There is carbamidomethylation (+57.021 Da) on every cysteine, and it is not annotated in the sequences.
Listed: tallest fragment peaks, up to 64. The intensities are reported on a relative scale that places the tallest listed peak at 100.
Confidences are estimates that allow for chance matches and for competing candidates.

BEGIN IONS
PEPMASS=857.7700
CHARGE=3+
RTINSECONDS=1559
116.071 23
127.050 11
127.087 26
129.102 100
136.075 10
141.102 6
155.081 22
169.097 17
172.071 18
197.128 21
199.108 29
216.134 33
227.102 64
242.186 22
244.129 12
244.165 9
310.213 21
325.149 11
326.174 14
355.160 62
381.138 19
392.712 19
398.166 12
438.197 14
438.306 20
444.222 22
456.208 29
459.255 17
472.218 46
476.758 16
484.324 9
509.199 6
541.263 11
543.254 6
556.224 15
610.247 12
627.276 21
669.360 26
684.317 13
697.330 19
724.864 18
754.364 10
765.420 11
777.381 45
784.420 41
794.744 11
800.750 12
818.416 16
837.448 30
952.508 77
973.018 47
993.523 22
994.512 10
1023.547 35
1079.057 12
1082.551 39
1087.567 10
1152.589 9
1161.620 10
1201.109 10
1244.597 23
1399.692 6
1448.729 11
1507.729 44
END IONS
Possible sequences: {"GNPEQTPVLKPEEEAPAPEVGASKP": "confident"}
Modified residues: none
Calculated monoisotopic mass: 2570.2864 Da
Matched intensity: 51%
Bonds covered: 13 of 24
Protein's organism: Homo sapiens
Order not shown by the fragments: G1-N2, P3-E4, Q5-T6, P7-L9, P16-A17, P18-V20, G21-S23
Matched peaks: 116.071 is y(1), 172.071 is b(2), 244.165 is y(2), 310.213 is internal PVL, 326.174 is internal PEV, 355.160 is internal PEQ, 381.138 is b(4)-NH3, 392.712 is y(8)++, 398.166 is b(4), 438.306 is internal PVLK, 456.208 is internal PEQT, 459.255 is y(5), 476.758 is y(10)++, 509.199 is b(5)-NH3, 541.263 is internal PEVGAS, 556.224 is internal PEEEA, 610.247 is b(6)-NH3, 627.276 is b(6), 669.360 is y(7)-H2O, 697.330 is y(14)-NH3++, 754.364 is y(15)++, 784.420 is y(8), 800.750 is y(23)+++, 818.416 is y(16)++, 837.448 is y(9)-H2O, 952.508 is y(10), 973.018 is y(19)++, 1023.547 is y(11), 1079.057 is y(21)-NH3++, 1087.567 is y(21)++, 1152.589 is y(12), 1161.620 is b(11), 1507.729 is y(15)

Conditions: The sample under study is from Homo sapiens. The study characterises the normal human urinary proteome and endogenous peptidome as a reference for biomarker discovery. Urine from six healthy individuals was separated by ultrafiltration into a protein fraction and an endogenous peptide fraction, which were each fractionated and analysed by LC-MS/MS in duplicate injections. Sample conditions: material: urine; clinical group: healthy; extract: protein fraction (ultrafiltration retentate, digested); fraction: fraction 3-5; method: LC-MS/MS, Q Exactive. MS/MS fragmentation: HCD.